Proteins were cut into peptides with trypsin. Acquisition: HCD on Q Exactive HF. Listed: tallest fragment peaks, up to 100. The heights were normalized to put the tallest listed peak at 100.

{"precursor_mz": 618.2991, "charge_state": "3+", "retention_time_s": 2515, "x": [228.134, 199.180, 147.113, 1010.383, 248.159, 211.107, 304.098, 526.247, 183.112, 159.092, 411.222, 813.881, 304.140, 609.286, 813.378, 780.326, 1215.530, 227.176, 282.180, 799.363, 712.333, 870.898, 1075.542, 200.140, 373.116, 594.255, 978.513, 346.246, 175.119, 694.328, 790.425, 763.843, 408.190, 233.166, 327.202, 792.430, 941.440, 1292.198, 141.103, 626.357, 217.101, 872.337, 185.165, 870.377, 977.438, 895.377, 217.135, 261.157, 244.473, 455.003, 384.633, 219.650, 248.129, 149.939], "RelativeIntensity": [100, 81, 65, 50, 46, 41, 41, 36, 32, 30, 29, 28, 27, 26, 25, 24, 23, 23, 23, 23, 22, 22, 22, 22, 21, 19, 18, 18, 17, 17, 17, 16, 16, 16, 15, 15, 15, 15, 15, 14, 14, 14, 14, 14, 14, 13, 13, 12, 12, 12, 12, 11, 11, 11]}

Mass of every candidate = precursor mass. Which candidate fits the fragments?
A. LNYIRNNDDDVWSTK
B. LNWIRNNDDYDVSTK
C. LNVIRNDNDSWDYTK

(C)
Matching the b and y ions to the spectrum gives 4 for A, 4 for B and 10 for C.

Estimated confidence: secure
Fragment annotation: [(228.134, "b2"), (147.113, "y1"), (248.159, "y2"), (211.107, "b2-NH3"), (526.247, "y4"), (159.092, "immonium W"), (411.222, "y3"), (813.881, "y13²⁺ iso1"), (813.378, "y13²⁺"), (799.363, "y6"), (712.333, "y5"), (200.140, "a2"), (763.843, "y12²⁺"), (327.202, "b3")]